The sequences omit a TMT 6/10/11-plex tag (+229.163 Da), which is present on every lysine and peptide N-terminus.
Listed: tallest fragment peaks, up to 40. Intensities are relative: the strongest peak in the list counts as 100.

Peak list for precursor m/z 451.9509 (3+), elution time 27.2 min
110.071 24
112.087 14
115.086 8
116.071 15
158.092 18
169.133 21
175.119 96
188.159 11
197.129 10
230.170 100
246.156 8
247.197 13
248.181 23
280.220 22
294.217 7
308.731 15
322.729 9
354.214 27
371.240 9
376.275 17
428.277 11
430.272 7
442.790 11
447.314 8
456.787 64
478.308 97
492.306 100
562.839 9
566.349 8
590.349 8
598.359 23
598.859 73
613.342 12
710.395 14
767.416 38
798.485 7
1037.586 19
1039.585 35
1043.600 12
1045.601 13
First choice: KGPGGGAPVR
How sure: 0.99
Alternative assignments: none
PTMs: only the fixed ones
Elemental formula: C54[13C]8H106N16[15N]2O15
Monoisotopic mass: 1352.8294 Da
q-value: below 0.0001
Protein: WD and tetratricopeptide repeats protein 1 (WDTC1, Q8N5D0)
Protein positions: 493-502
Protein's organism: Homo sapiens
Observed mass: 1352.831 Da
Marked peaks: 112.087 is immonium R-NH3, 158.092 is y1-NH3, 175.119 is y1, 230.170 is cleaved tag, 294.217 is b1^2+, 322.729 is b2^2+, 354.214 is y3-NH3, 371.240 is y3, 428.277 is b5^2+, 456.787 is b6^2+, 492.306 is b7^2+, 613.342 is y7, 710.395 is y8, 767.416 is y9

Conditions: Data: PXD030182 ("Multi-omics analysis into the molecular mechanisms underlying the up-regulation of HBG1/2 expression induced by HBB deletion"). Sample species: Homo sapiens. Experimental condition: strain: HUDEP2; material: cells; mixed conditions: wild type and HBB knockout. Digestion was done with trypsin. Acquisition details: instrument LTQ Orbitrap, fragmentation HCD.